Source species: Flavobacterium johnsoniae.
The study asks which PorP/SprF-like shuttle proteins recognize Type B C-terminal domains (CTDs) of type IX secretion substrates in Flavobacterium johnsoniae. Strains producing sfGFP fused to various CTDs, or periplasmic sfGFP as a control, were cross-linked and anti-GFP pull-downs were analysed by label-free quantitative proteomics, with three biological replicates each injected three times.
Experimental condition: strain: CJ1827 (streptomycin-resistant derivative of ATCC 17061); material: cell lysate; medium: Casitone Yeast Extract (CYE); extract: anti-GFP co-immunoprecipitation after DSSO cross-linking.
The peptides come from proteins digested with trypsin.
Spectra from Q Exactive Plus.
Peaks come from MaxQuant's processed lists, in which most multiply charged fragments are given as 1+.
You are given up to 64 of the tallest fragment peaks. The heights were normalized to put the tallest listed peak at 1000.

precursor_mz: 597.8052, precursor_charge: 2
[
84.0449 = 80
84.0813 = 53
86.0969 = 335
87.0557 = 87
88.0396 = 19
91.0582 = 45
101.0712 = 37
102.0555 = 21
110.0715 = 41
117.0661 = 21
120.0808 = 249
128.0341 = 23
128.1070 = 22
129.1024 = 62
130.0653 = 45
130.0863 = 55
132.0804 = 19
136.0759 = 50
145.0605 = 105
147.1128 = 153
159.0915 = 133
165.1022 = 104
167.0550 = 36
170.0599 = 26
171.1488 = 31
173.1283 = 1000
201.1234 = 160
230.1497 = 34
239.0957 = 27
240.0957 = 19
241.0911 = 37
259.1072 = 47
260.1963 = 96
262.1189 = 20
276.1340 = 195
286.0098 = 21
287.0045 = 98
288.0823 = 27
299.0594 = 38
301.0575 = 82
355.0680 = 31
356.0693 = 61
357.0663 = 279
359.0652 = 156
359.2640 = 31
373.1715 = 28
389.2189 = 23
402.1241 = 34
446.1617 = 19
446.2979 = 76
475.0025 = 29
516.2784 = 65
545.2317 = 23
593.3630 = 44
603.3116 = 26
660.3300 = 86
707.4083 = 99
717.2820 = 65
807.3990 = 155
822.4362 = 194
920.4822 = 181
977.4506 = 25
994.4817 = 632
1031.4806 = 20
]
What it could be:
#1 SLD[+57.0215]DNFSVIK - very likely, 90%
Chemical formula: C52H83N13O19 | Precursor error: +2.5 ppm | Backbone bonds with an ion: 8 of 9 | Precursor neutral mass: 1193.596 Da | Order not fixed by the main ion series: S1-L2
Ions assigned: {"y1 +K": 147.1128, "y2 +I": 260.1963, "y3 +V": 359.2640, "y4 +S": 446.2979, "y5 +F": 593.3630, "y6 +N": 707.4083, "y7 +D": 822.4362, "y8 +D[+57.0215]": 994.4817, "b2 +SL": 201.1234, "b3 +D[+57.0215]": 373.1715, "y1-H2O": 129.1024, "y1-NH3": 130.0863, "y8-NH3": 977.4506, "a2": 173.1283, "internal-NF": 262.1189, "internal-D[+57.0215]D": 288.0823, "internal-D[+57.0215]DN": 402.1241, "imm K-NH3": 84.0813, "imm L/I": 86.0969, "imm N": 87.0557, "imm D": 88.0396, "imm F": 120.0808}